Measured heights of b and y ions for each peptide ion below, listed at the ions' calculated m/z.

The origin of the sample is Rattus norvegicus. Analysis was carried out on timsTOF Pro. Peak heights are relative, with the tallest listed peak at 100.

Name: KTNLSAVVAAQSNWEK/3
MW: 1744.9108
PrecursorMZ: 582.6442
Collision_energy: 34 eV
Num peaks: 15
431.706 27 y7++
457.277 16 b4
462.235 19 y3
467.225 35 y8++
576.278 24 y4
615.346 41 b6
663.310 20 y5
714.414 100 b7
791.368 50 y6
813.483 54 b8
862.405 50 y7
884.520 19 b9
933.442 53 y8
955.557 19 b10
1032.511 28 y9

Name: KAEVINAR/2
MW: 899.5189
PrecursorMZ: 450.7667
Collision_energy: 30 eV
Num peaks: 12
200.139 2 b2
246.156 3 y2
329.182 2 b3
360.199 8 y3
428.250 4 b4
473.283 25 y4
541.334 3 b5
572.352 33 y5
655.377 1 b6
701.394 45 y6
726.414 2 b7
772.431 100 y7

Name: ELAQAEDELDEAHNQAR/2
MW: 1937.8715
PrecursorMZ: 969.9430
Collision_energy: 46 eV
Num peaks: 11
243.134 77 b2
513.267 68 b5
625.316 77 y5
642.309 100 b6
696.354 88 y6
757.336 83 b7
825.396 92 y7
886.379 15 b8
999.463 37 b9
1182.550 90 y10
1426.619 14 y12

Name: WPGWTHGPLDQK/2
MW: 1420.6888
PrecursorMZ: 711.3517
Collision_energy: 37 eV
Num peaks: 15
275.171 51 y2
284.139 100 b2
341.161 84 b3
390.198 42 y3
600.335 46 y5
657.357 31 y6
765.347 18 b6
794.416 57 y7
822.368 32 b7
895.463 21 y8
919.421 37 b8
1032.505 18 b9
1138.564 37 y10
1147.532 30 b10
1235.617 36 y11

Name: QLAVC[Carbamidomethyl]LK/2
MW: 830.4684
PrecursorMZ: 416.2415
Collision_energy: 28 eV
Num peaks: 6
412.255 36 b4
420.228 99 y3
519.296 51 y4
572.286 84 b5
590.333 100 y5
703.417 66 y6

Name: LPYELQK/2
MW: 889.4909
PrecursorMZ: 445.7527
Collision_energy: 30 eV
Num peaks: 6
374.207 37 b3
388.255 51 y3
503.250 50 b4
517.298 100 y4
680.361 42 y5
777.414 71 y6

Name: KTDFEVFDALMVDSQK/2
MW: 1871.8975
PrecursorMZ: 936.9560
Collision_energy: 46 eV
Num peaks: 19
345.177 14 b3
362.203 84 y3
477.230 86 y4
492.245 19 b4
621.288 48 b5
707.339 41 y6
720.356 47 b6
820.423 42 y7
867.425 100 b7
891.460 20 y8
982.452 41 b8
1006.487 15 y9
1053.489 22 b9
1153.556 40 y10
1166.573 23 b10
1252.624 61 y11
1381.667 7 y12
1396.682 35 b12
1598.741 50 b14

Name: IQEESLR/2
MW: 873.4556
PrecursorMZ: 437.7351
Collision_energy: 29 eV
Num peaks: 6
288.203 45 y2
371.193 30 b3
375.235 63 y3
504.278 42 y4
633.320 100 y5
761.379 31 y6

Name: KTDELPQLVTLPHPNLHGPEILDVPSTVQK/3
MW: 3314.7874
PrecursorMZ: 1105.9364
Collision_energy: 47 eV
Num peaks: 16
275.171 47 y2
345.177 45 b3
374.240 25 y3
587.304 48 b5
659.372 39 y6
758.441 100 y7
760.409 70 y14++
873.468 48 y8
922.499 52 y17++
1024.567 54 b9
1039.555 56 y19++
1146.621 96 y21++
1238.699 16 b11
1279.684 31 b23++
1382.753 52 y13
1421.795 67 y26++

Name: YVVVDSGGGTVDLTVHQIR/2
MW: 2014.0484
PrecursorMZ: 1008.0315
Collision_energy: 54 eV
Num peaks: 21
263.139 58 b2
288.203 85 y2
362.207 69 b3
416.262 33 y3
553.320 70 y4
576.303 41 b5
652.389 38 y5
720.356 50 b7
753.437 100 y6
777.378 85 b8
866.521 36 y7
935.447 55 b10
981.548 70 y8
1034.515 68 b11
1080.616 57 y9
1238.685 12 y11
1295.707 11 y12
1352.728 27 y13
1439.760 43 y14
1554.787 10 y15
1653.855 11 y16

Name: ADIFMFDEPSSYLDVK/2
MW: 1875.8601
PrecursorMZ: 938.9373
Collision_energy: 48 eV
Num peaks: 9
300.155 98 b3
447.224 55 b4
637.356 32 y5
724.388 50 y6
908.472 100 y8
969.402 68 b8
1152.542 86 y10
1299.610 60 y11
1577.719 44 y13

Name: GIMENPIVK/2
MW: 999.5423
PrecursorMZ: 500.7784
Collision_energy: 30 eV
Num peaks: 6
431.196 28 b4
456.318 13 y4
570.361 74 y5
699.404 31 y6
830.444 100 y7
854.444 26 b8